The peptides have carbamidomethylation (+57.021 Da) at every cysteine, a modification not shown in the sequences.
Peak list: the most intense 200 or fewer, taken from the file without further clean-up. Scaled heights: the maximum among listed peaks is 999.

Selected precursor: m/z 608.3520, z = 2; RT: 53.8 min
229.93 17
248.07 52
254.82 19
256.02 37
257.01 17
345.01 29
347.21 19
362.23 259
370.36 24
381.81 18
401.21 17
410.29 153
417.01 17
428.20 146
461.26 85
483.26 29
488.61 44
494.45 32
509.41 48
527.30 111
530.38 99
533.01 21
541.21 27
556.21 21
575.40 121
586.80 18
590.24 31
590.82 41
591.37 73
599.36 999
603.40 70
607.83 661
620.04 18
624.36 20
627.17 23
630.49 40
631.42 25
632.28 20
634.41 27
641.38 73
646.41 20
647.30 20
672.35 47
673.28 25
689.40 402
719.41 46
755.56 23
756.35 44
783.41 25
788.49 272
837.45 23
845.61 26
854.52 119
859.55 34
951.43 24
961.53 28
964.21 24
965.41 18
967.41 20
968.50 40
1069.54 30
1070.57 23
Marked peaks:
mz,ion
248.07,y2
362.23,y3
461.26,y4
575.40,y5
689.40,y6
788.49,y7
859.55,y8
530.38,y10^2+
256.02,b3
428.20,b5
527.30,b6
641.38,b7
854.52,b9
968.50,b10
1069.54,b11
672.35,y6-NH3
410.29,b5-H2O
624.36,b7-NH3
837.45,b9-NH3
951.43,b10-NH3
599.36,precursor-H2O^2+
673.28,y6-NH3 13C
1070.57,b11 13C
Leading candidate: GVVTAVNNVNTK
Est. probability: 99%
Runners-up: none close
Mods: none
Molecular formula: C51H90N16O18
Matched intensity: 65%
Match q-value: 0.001
Source protein: Enolase (eno, A0A5K7ZNI1)
Precursor neutral mass: 1214.689 Da

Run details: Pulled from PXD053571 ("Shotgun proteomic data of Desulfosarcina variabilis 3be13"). Sample origin: Desulfosarcina variabilis str. Montpellier. Experimental condition: strain: 3be13; material: cell pellet. The enzyme used for digestion was trypsin. Data were collected on Bruker Daltonics amaZon series. Fragment masses are of low resolution, good to about 0.5 m/z.